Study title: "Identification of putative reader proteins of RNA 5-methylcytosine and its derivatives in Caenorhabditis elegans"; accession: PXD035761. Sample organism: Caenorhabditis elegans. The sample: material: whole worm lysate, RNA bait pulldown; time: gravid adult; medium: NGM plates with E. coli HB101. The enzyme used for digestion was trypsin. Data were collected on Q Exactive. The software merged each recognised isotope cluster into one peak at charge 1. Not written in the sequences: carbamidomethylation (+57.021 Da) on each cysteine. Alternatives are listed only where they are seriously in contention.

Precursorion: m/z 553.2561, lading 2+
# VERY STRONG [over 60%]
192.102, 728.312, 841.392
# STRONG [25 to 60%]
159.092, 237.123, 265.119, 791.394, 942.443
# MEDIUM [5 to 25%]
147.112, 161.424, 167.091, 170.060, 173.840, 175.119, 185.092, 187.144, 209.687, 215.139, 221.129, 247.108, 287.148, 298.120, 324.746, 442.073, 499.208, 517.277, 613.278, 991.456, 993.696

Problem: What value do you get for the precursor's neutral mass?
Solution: 1104.498 Da, obtained as 2 × (m/z − 1.00728).

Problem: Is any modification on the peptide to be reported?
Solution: No modifications to list.

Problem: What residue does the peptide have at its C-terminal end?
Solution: K, lysine.

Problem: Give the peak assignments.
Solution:
147.112 → y1
613.278 → y5
728.312 → y6
841.392 → y7
942.443 → y8
265.119 → b2
247.108 → b2-H2O
237.123 → a2
187.144 → internal TI-CO
215.139 → internal TI

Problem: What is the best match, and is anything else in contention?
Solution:
* YTIDESYSK | 0.99

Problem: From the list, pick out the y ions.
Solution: y1, y5, y6, y7 and y8.

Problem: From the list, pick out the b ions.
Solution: b2.

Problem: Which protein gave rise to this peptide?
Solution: Trimethylguanosine synthase (tgs-1, Q94013), residues 271 to 279.

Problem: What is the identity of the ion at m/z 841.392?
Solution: The ion observed at m/z 841.392 is y7. It represents the last 7 residues (IDESYSK), charge 1+.